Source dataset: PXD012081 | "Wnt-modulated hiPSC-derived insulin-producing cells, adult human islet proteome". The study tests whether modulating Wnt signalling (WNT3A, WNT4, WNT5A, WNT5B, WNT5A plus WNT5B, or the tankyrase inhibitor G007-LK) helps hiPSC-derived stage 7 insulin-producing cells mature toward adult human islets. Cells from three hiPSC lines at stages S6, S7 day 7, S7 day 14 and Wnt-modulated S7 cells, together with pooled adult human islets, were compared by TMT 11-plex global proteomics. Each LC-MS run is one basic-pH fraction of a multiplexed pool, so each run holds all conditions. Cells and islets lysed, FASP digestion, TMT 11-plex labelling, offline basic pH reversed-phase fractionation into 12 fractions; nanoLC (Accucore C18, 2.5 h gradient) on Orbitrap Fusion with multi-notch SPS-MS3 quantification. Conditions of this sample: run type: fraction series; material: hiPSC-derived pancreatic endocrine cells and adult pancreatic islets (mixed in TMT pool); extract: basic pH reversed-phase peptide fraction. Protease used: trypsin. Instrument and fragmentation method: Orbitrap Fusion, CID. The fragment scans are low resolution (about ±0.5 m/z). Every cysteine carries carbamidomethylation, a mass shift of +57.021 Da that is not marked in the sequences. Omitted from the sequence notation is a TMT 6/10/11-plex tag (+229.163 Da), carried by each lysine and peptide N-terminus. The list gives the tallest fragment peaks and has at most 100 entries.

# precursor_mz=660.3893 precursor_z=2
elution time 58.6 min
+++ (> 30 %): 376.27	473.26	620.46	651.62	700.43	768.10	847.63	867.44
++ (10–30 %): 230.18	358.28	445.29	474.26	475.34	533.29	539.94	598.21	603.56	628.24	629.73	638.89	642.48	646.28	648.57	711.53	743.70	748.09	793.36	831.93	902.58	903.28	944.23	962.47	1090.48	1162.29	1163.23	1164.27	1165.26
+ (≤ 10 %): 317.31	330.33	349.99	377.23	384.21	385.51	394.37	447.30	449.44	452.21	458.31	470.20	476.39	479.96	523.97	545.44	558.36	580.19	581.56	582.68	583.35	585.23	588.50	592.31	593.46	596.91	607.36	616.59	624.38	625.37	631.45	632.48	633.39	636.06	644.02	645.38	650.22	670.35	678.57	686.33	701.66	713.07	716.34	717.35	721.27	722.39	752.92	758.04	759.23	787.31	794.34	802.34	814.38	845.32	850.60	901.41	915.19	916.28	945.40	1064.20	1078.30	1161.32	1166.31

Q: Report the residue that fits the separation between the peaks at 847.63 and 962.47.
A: Gap 114.84: aspartate (D), residue mass 115.03.

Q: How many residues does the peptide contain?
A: Peptide length = 7 residues.

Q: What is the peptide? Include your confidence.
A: {"QDFPQVK": "confident, 99%"}

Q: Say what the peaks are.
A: {"330.33": "a1+", "358.28": "b1+ or y1-H2O+", "376.27": "y1+", "377.23": "y1+ 13C", "445.29": "a2+", "458.31": "y2-NH3+", "473.26": "b2+", "474.26": "b2+ 13C", "475.34": "y2+", "476.39": "y2+ 13C", "592.31": "a3+", "603.56": "y3+", "620.46": "b3+", "651.62": "precursor-H2O++", "700.43": "y4+", "845.32": "b5+", "847.63": "y5+", "962.47": "y6+"}

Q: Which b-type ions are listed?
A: b2, b3 and b5.

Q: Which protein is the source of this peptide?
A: Required for meiotic nuclear division protein 1 homolog (RMND1, Q9NWS8), residues 139 to 145.